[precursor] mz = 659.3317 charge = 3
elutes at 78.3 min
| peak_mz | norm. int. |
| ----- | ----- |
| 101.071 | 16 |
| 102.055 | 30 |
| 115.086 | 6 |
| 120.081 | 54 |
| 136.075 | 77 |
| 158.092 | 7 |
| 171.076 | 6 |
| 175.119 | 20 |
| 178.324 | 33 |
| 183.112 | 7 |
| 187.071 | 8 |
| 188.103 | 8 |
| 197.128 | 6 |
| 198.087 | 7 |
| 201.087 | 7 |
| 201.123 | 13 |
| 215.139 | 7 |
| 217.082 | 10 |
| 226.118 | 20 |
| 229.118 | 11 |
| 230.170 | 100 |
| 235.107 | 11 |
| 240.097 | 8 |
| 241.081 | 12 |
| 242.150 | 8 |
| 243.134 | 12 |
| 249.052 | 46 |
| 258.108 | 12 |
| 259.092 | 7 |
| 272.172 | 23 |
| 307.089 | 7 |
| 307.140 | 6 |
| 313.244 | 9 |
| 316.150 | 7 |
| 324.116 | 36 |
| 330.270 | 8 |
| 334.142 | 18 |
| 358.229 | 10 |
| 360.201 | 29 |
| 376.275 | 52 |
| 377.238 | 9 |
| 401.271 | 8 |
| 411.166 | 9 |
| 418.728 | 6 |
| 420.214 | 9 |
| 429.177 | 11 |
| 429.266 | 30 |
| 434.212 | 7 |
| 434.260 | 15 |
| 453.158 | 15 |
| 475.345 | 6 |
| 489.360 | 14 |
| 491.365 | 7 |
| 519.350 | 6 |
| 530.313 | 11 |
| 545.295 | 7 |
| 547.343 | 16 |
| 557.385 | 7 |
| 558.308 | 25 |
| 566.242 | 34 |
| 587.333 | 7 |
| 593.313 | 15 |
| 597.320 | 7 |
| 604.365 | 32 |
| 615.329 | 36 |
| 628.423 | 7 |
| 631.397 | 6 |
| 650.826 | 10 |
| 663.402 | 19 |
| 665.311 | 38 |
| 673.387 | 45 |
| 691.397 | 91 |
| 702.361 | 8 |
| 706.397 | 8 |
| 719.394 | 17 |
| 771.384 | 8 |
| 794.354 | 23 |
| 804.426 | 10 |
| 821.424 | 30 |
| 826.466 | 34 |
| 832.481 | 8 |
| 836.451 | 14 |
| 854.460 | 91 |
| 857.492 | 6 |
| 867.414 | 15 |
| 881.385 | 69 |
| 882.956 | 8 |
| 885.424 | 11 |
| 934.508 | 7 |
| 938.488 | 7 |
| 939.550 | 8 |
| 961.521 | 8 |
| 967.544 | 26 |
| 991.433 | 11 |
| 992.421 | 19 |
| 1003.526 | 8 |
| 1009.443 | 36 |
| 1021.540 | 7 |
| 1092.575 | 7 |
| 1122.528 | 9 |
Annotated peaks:
  101.071 imm(Q)
  102.055 imm(E)
  120.081 imm(F)
  136.075 imm(Y)
  158.092 y1-NH3
  175.119 y1
  201.123 int EV-CO
  215.139 int IE-CO
  217.082 int SE
  229.118 int EV
  230.170 tag ion
  242.150 int LQ
  243.134 int IE
  307.089 y2-NH3
  316.150 int SEV
  324.116 y2
  377.238 b1
  434.260 b2
  453.158 y3
  519.350 a3
  547.343 b3
  566.242 y4
  604.365 b4
  663.402 a5
  665.311 y5
  673.387 b5-H2O
  691.397 b5
  794.354 y6
  826.466 a6
  836.451 b6-H2O
  854.460 b6
  881.385 y7
  939.550 a7
  967.544 b7
  991.433 y8-H2O
  992.421 y8-NH3
  1009.443 y8
  1122.528 y9
Best candidate: [TMT6plex]-FGIGSYLQSEVIEC[Methylthio]R
Confidence: 0.99
Elemental formula: C84[13C]4H139N20[15N]O26S2 | Calculated monoisotopic mass: 1974.9746 Da | Matched intensity: 58% | Cleavages seen: 14 of 14 | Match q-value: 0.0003 | Protein match: Titin (Ttn, A2ASS6) | Position in protein: 31701-31715 | Species: Mus musculus | Neutral mass: 1974.973 Da | Order taken from the database: none

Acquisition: Source organism: Mus musculus. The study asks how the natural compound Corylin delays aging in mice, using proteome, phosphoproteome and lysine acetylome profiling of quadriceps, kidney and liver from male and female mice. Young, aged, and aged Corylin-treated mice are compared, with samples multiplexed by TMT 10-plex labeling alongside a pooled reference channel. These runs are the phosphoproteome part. Sample conditions: strain: C57BL/6J; material: quadriceps muscle; extract: TiO2 phosphopeptide enrichment (acetyl-lysine flow-through); sex: female; mixed groups: young, aged, aged + Corylin, pooled reference. Peptides were produced with trypsin as the protease. The peptides were measured on Orbitrap Fusion Lumos.